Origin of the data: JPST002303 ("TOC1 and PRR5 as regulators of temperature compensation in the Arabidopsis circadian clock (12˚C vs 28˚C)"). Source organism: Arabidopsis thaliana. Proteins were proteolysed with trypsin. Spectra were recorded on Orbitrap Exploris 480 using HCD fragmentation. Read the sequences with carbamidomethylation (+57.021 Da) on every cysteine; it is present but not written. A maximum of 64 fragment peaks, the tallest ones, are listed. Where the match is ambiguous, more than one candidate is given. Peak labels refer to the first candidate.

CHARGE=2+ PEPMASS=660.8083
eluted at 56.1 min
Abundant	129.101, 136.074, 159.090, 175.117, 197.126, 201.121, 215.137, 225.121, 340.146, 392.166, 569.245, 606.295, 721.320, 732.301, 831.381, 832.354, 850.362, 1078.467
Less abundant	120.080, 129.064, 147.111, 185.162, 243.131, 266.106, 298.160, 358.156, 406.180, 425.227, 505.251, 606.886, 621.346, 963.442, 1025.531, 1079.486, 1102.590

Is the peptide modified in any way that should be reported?
No, there is none to report.

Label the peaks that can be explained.
y1 (175.117), a2 (215.137), b2-H2O (225.121), b2 (243.131), b3-H2O (340.146), b3 (358.156), y3 (392.166), y4 (505.251), y5 (606.295), y6 (721.320), y7-H2O (832.354), y7 (850.362), y8 (963.442), y9 (1078.467)

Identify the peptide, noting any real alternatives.
EIDIEDTLGCR
Posterior probability: 99%

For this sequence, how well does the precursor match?
By calculation the m/z is 660.8086, which means an error of -0.5 ppm.